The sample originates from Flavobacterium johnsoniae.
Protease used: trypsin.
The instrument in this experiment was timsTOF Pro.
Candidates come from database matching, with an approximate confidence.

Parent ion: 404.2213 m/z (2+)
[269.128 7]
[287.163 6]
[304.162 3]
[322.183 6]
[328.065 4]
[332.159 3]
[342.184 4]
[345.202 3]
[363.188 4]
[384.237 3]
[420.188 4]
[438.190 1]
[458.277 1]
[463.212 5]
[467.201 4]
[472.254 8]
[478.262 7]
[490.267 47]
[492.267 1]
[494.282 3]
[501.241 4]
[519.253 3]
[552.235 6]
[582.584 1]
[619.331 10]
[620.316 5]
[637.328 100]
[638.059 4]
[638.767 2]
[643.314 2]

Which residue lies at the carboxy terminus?
R, arginine.

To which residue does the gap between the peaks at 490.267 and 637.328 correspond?
For a gap of 147.061, the match is phenylalanine (F), with residue mass 147.068.

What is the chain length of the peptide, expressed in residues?
Length: 7 residues.

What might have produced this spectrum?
{"GIFSVER": "85%"}

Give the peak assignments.
304.162 y2 | 472.254 y4-H2O | 490.267 y4 | 619.331 y5-H2O | 620.316 y5-NH3 | 637.328 y5

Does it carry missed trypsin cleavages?
No missed sites.

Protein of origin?
Transcriptional regulator (BKM63_23145, A0A1J7BM31), residues 27 to 33 (shared; other genes: 1).

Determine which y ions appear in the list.
y2, y4 and y5.